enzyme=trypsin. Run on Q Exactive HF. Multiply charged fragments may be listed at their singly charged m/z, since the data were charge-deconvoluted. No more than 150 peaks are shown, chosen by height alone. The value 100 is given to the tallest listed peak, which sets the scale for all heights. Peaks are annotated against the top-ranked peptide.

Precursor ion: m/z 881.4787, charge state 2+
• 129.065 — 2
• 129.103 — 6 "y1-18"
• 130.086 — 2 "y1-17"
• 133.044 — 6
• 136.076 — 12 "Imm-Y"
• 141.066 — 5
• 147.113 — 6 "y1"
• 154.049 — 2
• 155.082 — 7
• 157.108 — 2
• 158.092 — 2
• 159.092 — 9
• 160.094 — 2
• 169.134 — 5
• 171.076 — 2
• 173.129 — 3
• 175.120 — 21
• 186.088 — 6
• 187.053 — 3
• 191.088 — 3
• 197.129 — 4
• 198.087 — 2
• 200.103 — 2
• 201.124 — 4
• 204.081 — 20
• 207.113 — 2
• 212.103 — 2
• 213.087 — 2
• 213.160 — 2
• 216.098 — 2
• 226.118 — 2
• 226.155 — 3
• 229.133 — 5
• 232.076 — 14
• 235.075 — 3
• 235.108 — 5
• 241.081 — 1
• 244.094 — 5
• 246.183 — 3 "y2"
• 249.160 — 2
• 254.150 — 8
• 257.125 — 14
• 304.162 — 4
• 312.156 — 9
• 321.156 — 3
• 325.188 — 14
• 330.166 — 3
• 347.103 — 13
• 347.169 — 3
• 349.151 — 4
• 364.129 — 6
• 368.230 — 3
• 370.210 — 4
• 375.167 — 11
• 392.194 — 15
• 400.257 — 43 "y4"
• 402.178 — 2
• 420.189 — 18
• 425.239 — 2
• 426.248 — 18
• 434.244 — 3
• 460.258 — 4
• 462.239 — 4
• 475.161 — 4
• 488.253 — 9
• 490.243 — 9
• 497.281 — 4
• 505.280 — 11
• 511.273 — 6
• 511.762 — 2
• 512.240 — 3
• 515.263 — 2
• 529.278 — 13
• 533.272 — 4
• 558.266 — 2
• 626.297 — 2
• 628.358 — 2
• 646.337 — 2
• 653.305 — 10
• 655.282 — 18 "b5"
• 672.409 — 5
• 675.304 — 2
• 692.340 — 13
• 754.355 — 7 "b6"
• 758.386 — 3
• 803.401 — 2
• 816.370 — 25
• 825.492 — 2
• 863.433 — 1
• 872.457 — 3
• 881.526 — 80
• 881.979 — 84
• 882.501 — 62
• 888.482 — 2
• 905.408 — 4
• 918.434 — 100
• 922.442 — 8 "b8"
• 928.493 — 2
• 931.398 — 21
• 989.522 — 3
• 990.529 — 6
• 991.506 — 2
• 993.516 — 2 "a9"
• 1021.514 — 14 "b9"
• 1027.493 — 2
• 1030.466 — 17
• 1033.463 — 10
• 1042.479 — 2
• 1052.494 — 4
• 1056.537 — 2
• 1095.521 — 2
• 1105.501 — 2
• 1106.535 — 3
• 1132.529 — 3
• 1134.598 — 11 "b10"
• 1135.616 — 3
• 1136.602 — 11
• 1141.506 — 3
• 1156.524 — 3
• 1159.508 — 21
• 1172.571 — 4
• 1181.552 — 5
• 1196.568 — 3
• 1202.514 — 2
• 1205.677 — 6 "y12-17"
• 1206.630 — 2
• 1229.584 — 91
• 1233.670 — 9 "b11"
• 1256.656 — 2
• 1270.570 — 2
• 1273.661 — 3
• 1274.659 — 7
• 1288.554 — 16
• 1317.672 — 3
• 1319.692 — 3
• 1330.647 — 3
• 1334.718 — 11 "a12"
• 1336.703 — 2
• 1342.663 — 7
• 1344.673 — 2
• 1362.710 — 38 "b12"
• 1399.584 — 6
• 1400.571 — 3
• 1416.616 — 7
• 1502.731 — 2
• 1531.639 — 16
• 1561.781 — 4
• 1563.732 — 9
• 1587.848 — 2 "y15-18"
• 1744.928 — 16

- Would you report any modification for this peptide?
  No, none to report.

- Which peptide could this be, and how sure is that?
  {"RYYGDVPAVLVEPGVK": 0.99}

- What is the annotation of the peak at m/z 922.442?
  That's b8 at m/z 922.442, in other words the first 8 residues (RYYGDVPA), charge 1+.

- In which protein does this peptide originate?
  Type III pantothenate kinase (coaX, A0ABY3Z195), residues 83 to 98.

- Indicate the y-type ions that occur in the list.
  y1, y2 and y4.